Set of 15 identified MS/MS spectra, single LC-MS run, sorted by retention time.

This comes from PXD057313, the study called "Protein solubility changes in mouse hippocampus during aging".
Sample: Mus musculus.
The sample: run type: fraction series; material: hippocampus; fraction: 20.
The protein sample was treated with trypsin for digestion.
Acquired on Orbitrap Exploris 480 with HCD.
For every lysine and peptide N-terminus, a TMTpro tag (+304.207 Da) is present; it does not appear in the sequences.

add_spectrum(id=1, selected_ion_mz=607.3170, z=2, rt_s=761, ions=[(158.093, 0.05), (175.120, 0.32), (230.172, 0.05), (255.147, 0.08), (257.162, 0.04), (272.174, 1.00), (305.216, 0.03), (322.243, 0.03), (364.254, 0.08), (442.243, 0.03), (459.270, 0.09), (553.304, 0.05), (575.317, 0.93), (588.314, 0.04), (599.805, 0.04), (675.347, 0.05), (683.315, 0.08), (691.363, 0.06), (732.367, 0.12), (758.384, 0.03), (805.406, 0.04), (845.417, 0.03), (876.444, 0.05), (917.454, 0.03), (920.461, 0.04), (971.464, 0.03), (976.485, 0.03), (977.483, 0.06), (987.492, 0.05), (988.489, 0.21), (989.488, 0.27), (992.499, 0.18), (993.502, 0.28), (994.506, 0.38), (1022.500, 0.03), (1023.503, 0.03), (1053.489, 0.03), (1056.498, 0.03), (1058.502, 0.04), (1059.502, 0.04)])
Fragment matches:
* 175.120 = y1+
* 459.270 = y4+
* 588.314 = y5+
* 675.347 = y6+
* 158.093 = y1-NH3+
* 257.162 = y2-NH3+
* 442.243 = y4-NH3+
* 758.384 = y7-CH4SO+
* 805.406 = b5-CH4SO+
* 876.444 = b6-CH4SO+
* 364.254 = a1+
* 575.317 = parent-CH4SO++
* 305.216 = tag ion
Potential peptides: {"SM[Oxidation]SENAVR": "90%"}
Precursor mass error: +8.3 ppm
Cleavages seen: 4 of 7
Order taken from the database: S1-M2, N5-V7

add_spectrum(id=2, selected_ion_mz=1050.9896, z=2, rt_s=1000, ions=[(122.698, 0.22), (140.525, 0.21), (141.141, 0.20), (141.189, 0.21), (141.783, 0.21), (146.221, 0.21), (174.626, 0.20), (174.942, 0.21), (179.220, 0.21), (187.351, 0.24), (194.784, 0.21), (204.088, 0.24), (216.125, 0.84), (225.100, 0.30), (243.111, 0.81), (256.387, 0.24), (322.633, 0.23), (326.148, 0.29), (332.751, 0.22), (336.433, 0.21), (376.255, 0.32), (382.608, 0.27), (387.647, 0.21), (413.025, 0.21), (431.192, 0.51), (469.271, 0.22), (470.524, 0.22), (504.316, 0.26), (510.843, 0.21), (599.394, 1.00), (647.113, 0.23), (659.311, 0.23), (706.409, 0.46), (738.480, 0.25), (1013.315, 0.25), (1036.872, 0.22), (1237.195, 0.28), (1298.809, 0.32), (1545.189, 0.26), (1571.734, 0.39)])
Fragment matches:
* 243.111 = y2+
* 431.192 = y4+
* 376.255 = b1+
* 504.316 = b2+
* 706.409 = b4+
* 1571.734 = b13+
* 225.100 = y2-H2O+
* 326.148 = y3-H2O+
Potential peptides: {"AQTTNSNSSSSSDVSTHS": "90%"}
Precursor mass error: +5.6 ppm
Cleavages seen: 6 of 17
Order taken from the database: N5-D13, S15-T16, H17-S18

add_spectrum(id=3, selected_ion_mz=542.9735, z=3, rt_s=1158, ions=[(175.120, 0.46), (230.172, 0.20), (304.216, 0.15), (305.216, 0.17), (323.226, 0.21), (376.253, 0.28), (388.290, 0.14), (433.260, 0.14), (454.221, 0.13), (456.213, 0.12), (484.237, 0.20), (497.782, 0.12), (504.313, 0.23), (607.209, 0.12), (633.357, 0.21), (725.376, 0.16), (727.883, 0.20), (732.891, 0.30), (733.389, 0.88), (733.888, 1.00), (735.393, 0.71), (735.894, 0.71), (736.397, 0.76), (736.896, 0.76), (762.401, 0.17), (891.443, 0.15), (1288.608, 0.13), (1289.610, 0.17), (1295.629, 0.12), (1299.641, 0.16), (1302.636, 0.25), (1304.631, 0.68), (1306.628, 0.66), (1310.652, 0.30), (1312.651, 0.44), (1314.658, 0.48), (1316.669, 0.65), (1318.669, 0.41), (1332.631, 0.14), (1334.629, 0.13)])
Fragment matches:
* 175.120 = y1+
* 304.216 = y2++
* 433.260 = y4++
* 497.782 = y5++
* 376.253 = b1+
* 504.313 = b2+
* 633.357 = b3+
* 762.401 = b4+
* 891.443 = b5+
* 305.216 = tag ion
Potential peptides: {"AQEEEEKR": "90%"}
Precursor mass error: +7.2 ppm
Cleavages seen: 7 of 7
Order taken from the database: none

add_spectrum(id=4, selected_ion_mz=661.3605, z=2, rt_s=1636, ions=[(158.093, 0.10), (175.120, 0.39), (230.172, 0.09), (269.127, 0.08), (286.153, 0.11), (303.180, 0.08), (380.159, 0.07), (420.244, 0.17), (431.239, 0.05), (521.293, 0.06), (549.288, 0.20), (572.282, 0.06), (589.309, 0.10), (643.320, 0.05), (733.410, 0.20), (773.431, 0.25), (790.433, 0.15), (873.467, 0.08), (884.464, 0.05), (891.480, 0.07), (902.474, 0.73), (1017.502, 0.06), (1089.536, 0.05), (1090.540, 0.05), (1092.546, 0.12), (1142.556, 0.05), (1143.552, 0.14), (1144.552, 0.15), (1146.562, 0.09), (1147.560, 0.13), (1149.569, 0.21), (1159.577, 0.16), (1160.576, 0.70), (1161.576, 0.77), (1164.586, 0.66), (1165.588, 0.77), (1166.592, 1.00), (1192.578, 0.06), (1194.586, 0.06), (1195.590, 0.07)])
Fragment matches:
* 175.120 = y1+
* 303.180 = y2+
* 431.239 = y3+
* 589.309 = y5+
* 773.431 = y7+
* 902.474 = y8+
* 420.244 = b1+
* 549.288 = b2+
* 733.410 = b4+
* 790.433 = b5+
* 891.480 = b6+
* 158.093 = y1-NH3+
* 286.153 = y2-NH3+
* 572.282 = y5-NH3+
* 643.320 = y6-NH3+
* 884.464 = y8-H2O+
* 873.467 = b6-H2O+
* 521.293 = a2+
Potential peptides: {"DELAGTQQR": "99%"}
Precursor mass error: +8.0 ppm
Cleavages seen: 7 of 8
Order taken from the database: L3-A4

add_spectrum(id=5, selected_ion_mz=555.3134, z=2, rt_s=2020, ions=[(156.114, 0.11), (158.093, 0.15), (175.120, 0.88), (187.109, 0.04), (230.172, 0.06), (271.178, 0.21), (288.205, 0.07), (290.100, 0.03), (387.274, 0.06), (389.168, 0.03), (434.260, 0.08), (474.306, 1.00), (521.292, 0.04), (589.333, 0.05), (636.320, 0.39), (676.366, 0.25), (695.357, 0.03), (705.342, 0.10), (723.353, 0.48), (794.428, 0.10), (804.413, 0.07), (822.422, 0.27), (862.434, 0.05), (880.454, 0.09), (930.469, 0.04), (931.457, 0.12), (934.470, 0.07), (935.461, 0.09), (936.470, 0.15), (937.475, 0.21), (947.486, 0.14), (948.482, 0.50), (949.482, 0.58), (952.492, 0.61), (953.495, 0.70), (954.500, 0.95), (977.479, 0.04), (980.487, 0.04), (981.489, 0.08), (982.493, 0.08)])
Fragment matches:
* 175.120 = y1+
* 288.205 = y2+
* 387.274 = y3+
* 474.306 = y4+
* 589.333 = y5+
* 676.366 = y6+
* 434.260 = b1+
* 521.292 = b2+
* 636.320 = b3+
* 723.353 = b4+
* 822.422 = b5+
* 158.093 = y1-NH3+
* 271.178 = y2-NH3+
* 705.342 = b4-H2O+
* 804.413 = b5-H2O+
* 695.357 = a4+
* 794.428 = a5+
* 187.109 = int(SV)
* 290.100 = int(SDS)
* 389.168 = int(SDSV)
Potential peptides: {"ESDSVLR": "99%"}
Precursor mass error: +6.6 ppm
Cleavages seen: 6 of 6
Order taken from the database: none

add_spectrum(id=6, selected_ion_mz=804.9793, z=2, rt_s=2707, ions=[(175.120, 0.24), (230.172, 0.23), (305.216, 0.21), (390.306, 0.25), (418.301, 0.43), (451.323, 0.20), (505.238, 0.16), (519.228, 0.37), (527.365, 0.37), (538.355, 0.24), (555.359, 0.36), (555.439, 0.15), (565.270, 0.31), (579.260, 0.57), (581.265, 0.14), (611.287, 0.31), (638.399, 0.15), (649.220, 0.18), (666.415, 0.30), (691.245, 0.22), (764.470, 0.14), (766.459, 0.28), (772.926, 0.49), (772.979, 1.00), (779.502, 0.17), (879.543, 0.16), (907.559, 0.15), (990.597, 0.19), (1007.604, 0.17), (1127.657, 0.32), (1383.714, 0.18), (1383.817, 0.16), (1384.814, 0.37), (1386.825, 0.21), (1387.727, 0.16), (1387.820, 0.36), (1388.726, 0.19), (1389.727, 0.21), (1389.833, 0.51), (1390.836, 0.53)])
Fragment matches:
* 451.323 = y1+
* 538.355 = y2+
* 666.415 = y3+
* 779.502 = y4+
* 907.559 = y5+
* 418.301 = b1+
* 555.359 = b2+
* 990.597 = y6-CH4SO+
* 1127.657 = y7-CH4SO+
* 638.399 = b3-CH4SO+
* 766.459 = b4-CH4SO+
* 879.543 = b5-CH4SO+
* 1007.604 = b6-CH4SO+
* 390.306 = a1+
* 527.365 = a2+
* 772.979 = parent-CH4SO++
* 305.216 = tag ion
Potential peptides: {"LHM[Oxidation]QLQSK": "99%"}
Precursor mass error: +7.8 ppm
Cleavages seen: 7 of 7
Order taken from the database: none

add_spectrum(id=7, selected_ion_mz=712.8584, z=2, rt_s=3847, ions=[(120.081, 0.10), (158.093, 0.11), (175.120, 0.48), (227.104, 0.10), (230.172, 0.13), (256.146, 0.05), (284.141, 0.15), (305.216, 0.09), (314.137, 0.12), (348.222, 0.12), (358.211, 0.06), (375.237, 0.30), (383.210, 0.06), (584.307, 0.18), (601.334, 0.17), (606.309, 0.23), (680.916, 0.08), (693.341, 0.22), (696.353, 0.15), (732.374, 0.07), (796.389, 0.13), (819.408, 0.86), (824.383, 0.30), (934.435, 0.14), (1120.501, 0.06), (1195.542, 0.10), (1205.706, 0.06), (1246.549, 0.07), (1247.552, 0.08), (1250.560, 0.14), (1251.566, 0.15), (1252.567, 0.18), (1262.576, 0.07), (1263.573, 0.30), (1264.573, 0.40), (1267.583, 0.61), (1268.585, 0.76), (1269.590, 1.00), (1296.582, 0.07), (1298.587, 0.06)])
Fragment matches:
* 175.120 = y1+
* 375.237 = y3+
* 601.334 = y5+
* 732.374 = y6+
* 819.408 = y7+
* 934.435 = y8+
* 606.309 = b3+
* 693.341 = b4+
* 824.383 = b5+
* 158.093 = y1-NH3+
* 358.211 = y3-NH3+
* 584.307 = y5-NH3+
* 796.389 = a5+
* 314.137 = int(PES)
* 305.216 = tag ion
Potential peptides: {"GEDSMPESLR": "99%"}
Precursor mass error: +5.9 ppm
Cleavages seen: 6 of 9
Order taken from the database: G1-E2, P6-E7, S8-L9

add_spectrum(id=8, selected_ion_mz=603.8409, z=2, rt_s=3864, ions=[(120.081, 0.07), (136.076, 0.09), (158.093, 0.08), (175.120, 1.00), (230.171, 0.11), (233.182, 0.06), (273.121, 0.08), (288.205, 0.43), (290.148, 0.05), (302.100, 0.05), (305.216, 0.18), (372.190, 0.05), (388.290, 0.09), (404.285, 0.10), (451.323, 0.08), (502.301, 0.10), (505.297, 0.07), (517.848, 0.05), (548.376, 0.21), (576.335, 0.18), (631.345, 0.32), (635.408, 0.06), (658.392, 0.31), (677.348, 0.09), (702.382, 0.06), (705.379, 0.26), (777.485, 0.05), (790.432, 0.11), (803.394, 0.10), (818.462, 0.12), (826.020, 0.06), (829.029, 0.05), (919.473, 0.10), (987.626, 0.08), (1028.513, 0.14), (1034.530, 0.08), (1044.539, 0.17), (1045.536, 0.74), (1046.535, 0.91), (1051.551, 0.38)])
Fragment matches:
* 175.120 = y1+
* 290.148 = y2+
* 502.301 = y4+
* 631.345 = y5+
* 803.394 = y7+
* 404.285 = b1+
* 576.335 = b3+
* 705.379 = b4+
* 818.462 = b5+
* 158.093 = y1-NH3+
* 273.121 = y2-NH3+
* 372.190 = y3-NH3+
* 302.100 = int(GDE)
* 305.216 = tag ion
Potential peptides: {"VGDEIVDR": "99%"}
Precursor mass error: +7.9 ppm
Cleavages seen: 6 of 7
Order taken from the database: G2-D3

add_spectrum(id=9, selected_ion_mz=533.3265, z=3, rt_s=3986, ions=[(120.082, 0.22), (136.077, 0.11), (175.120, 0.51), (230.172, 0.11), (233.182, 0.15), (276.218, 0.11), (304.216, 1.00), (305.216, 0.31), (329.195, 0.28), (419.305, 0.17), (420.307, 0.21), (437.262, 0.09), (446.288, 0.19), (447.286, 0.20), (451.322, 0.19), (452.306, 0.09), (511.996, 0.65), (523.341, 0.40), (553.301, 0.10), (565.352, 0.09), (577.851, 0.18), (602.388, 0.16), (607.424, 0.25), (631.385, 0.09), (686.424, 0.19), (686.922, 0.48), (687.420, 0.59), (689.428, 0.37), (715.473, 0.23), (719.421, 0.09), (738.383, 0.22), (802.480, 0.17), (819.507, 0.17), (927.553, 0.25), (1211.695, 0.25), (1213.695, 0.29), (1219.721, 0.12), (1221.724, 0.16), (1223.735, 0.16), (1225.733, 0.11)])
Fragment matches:
* 175.120 = y1+
* 607.424 = y2+
* 304.216 = y2++
* 819.507 = y4+
* 523.341 = y6++
* 553.301 = b2+
* 802.480 = y4-NH3+
* 565.352 = y7-NH3++
* 602.388 = b3-CH4SO+
* 715.473 = b4-CH4SO+
* 927.553 = b6-CH4SO+
* 511.996 = parent-CH4SO+++
* 305.216 = tag ion
Potential peptides: {"M[Oxidation]TILPDKR": "90%"}
Precursor mass error: +3.6 ppm
Cleavages seen: 4 of 7
Order taken from the database: M1-T2, P5-D6

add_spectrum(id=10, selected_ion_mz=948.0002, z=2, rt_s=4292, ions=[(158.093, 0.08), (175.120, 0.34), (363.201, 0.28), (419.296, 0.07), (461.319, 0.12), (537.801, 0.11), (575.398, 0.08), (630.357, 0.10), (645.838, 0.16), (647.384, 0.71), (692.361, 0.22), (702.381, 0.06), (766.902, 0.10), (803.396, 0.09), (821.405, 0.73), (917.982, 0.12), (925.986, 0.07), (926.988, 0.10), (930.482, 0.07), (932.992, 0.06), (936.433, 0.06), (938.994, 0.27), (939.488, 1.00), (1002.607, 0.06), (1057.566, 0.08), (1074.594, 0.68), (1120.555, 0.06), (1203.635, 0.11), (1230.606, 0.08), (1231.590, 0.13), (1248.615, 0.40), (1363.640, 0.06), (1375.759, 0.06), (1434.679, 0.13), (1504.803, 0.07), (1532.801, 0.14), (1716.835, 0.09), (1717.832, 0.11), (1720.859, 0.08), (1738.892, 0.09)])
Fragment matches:
* 175.120 = y1+
* 363.201 = y3+
* 692.361 = y6+
* 821.405 = y7+
* 936.433 = y8+
* 1120.555 = y10+
* 1248.615 = y11+
* 1363.640 = y12+
* 1434.679 = y13+
* 461.319 = b1+
* 647.384 = b3+
* 1074.594 = b7+
* 537.801 = b7++
* 1203.635 = b8+
* 645.838 = b9++
* 702.381 = b10++
* 1532.801 = b11+
* 766.902 = b11++
* 158.093 = y1-NH3+
* 803.396 = y7-H2O+
* 1230.606 = y11-H2O+
* 1231.590 = y11-NH3+
* 630.357 = b3-NH3+
* 1057.566 = b7-NH3+
* 1504.803 = a11+
* 938.994 = parent-H2O++
* 939.488 = parent-NH3++
Potential peptides: {"RADQLADESLESTR": "99%"}
Precursor mass error: +7.5 ppm
Cleavages seen: 11 of 13
Order taken from the database: L5-A6, S12-T13

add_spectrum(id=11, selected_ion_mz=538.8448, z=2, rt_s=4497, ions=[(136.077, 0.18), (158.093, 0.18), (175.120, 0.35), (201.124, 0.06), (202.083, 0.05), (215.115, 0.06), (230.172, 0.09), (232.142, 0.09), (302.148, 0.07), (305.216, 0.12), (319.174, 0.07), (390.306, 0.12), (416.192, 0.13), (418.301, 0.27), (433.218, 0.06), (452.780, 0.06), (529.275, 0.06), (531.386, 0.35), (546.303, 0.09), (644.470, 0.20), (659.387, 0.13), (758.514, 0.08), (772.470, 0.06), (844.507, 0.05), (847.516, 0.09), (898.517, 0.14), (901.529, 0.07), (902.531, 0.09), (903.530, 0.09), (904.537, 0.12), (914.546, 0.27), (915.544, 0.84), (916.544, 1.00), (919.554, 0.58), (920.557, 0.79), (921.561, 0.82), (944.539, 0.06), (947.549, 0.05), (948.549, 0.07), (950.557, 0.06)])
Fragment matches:
* 175.120 = y1+
* 232.142 = y2+
* 319.174 = y3+
* 433.218 = y4+
* 546.303 = y5+
* 659.387 = y6+
* 418.301 = b1+
* 531.386 = b2+
* 644.470 = b3+
* 758.514 = b4+
* 158.093 = y1-NH3+
* 215.115 = y2-NH3+
* 302.148 = y3-NH3+
* 416.192 = y4-NH3+
* 529.275 = y5-NH3+
* 390.306 = a1+
* 305.216 = tag ion
Potential peptides: {"LLLNSGR": "99%"}
Precursor mass error: +7.1 ppm
Cleavages seen: 6 of 6
Order taken from the database: none

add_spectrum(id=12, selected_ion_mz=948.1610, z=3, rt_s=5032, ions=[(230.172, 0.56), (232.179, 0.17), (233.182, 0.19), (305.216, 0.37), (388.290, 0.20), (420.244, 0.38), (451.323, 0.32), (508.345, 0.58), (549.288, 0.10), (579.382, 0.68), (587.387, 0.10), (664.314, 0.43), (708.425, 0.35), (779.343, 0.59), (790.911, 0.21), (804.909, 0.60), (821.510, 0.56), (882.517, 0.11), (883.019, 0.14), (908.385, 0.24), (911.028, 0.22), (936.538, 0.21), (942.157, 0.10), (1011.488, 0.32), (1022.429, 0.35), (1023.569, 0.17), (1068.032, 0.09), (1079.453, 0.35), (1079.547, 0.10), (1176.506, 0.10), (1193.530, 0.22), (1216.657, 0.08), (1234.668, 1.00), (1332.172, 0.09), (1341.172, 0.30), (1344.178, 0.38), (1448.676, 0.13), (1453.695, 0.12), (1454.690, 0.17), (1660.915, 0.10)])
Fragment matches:
* 451.323 = y1+
* 508.345 = y2+
* 579.382 = y3+
* 708.425 = y4+
* 821.510 = y5+
* 936.538 = y6+
* 1023.569 = y7+
* 1234.668 = y9+
* 882.517 = y11++
* 911.028 = y12++
* 420.244 = b1+
* 549.288 = b2+
* 664.314 = b3+
* 779.343 = b4+
* 908.385 = b5+
* 1022.429 = b6+
* 1079.453 = b7+
* 1176.506 = b8+
* 804.909 = b9++
* 1011.488 = b13++
* 1068.032 = b14++
* 1216.657 = y9-H2O+
* 942.157 = parent-H2O+++
* 587.387 = int(GPK)
* 305.216 = tag ion
* 883.019 = y11++ isotope
Potential peptides: {"DEDDENGPKPNSDLEAGK": "99%"}
Precursor mass error: +5.7 ppm
Cleavages seen: 16 of 17
Order taken from the database: P10-N11

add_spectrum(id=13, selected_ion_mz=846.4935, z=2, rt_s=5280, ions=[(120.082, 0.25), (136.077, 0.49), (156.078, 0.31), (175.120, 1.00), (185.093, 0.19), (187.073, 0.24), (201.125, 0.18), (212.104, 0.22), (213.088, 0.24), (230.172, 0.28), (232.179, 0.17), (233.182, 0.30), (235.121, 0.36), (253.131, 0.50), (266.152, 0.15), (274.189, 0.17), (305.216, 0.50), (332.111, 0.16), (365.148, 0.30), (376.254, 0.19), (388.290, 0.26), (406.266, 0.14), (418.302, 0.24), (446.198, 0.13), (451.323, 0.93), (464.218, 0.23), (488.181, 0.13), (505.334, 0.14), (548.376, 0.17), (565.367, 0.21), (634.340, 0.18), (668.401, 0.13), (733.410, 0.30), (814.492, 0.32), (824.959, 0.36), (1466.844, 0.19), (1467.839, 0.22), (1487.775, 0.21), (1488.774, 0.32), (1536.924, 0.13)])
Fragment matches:
* 451.323 = y1+
* 565.367 = y2+
* 406.266 = b1+
* 505.334 = b2+
* 668.401 = b3+
* 814.492 = parent-CH4SO++
* 136.077 = imm. Y
* 305.216 = tag ion
Potential peptides: {"TVYQM[Oxidation]ALNK": "98%"}
Precursor mass error: +8.9 ppm
Cleavages seen: 5 of 8
Order taken from the database: Q4-L7

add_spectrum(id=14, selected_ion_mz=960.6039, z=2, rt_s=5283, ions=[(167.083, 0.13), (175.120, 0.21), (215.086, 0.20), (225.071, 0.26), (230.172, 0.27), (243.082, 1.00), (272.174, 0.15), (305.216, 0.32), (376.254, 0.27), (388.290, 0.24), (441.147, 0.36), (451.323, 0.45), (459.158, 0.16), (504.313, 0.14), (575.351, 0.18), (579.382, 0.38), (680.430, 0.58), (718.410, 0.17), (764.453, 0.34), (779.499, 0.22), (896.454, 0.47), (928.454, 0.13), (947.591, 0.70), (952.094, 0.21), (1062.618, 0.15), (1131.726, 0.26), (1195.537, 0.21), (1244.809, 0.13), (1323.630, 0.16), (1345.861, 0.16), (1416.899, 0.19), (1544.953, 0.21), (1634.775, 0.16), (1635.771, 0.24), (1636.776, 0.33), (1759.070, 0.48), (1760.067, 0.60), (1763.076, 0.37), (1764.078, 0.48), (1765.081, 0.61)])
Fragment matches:
* 175.120 = y1+
* 272.174 = y2+
* 1131.726 = y7+
* 1244.809 = y8+
* 1345.861 = y9+
* 1416.899 = y10+
* 1544.953 = y11+
* 376.254 = b1+
* 504.313 = b2+
* 575.351 = b3+
* 952.094 = parent-NH3++
* 305.216 = tag ion
Potential peptides: {"AQATISVLQKPR": "99%"}
Precursor mass error: +6.2 ppm
Cleavages seen: 7 of 11
Order taken from the database: S6-K10

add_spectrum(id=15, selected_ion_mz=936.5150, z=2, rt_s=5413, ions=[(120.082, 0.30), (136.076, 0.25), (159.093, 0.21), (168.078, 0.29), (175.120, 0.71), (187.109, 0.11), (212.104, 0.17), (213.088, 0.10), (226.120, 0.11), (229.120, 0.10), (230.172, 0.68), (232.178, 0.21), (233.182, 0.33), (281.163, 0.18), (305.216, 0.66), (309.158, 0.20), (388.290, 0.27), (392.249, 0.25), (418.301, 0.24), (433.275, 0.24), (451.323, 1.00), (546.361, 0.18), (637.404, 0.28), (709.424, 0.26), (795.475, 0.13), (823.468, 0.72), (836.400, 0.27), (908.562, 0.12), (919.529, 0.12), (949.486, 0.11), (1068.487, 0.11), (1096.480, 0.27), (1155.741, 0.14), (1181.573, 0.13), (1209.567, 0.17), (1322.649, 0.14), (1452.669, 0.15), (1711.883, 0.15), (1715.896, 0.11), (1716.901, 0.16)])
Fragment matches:
* 451.323 = y1+
* 392.249 = b1+
* 836.400 = b5+
* 949.486 = b6+
* 305.216 = tag ion
Potential peptides: {"SEAEDILETEK": "90%"}
Precursor mass error: +7.1 ppm
Cleavages seen: 4 of 10
Order taken from the database: E2-D5, L7-E10